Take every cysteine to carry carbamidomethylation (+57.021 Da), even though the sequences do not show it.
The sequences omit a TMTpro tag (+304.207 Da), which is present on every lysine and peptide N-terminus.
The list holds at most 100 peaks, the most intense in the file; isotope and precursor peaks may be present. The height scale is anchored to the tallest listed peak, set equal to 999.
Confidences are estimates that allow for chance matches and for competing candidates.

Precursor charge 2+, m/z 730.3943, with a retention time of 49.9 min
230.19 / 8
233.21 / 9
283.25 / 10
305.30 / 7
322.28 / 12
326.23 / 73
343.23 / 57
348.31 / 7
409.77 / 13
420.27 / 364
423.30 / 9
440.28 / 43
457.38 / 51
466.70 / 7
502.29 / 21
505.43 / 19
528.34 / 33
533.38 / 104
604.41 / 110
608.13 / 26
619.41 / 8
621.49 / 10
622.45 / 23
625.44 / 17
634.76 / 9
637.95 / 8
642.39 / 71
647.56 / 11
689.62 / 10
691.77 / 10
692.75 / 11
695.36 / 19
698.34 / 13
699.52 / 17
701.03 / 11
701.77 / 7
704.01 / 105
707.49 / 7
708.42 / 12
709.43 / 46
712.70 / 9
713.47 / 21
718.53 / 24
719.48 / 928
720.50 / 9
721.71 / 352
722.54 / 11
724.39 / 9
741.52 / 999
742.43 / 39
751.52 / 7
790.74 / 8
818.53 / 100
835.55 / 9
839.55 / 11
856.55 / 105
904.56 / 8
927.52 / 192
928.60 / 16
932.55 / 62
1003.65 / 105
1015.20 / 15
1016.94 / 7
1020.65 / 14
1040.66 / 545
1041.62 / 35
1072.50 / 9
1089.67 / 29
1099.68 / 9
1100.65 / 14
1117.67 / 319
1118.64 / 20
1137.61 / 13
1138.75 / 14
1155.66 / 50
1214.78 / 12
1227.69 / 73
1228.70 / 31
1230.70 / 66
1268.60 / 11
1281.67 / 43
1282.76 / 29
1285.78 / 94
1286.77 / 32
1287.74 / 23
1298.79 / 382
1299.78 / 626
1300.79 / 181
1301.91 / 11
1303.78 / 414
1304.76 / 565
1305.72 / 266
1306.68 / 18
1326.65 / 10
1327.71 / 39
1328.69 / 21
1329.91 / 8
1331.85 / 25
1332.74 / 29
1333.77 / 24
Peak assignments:
y3-17 326.23
y3 343.23
b1 420.27
y4-17 440.28
y4 457.38
y5 528.34
b2 533.38
b3 604.41
y6 642.39
b4 719.48
b4 13C 720.50
prec-18^2 721.71
y7 741.52
y7 13C 742.43
b5 818.53
y8 856.55
y9 927.52
y9 13C 928.60
b6 932.55
b7 1003.65
y10 1040.66
y10 13C 1041.62
a8 1089.67
b8 1117.67
b8 13C 1118.64
b10 1285.78
b10 13C 1286.77
Likeliest peptide: DLADVNANPAR
Reliability: 0.50
Not ruled out: DIADVNANPAR 0.50
The sequence fits with Ile and with Leu.

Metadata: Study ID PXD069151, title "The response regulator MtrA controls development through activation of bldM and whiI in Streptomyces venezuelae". Origin (species): Streptomyces venezuelae. Experimental condition: strain: NRRL B-65442; material: mycelium from agar colonies; time: 5 days; mixed channels: wild type and mtrA deletion, each on MYM agar and R2YE agar; genome: NZ_CP018074.1. enzyme=trypsin. Recorded with CID fragmentation (instrument: Orbitrap Eclipse). Expect fragment mass errors of up to 0.5 m/z.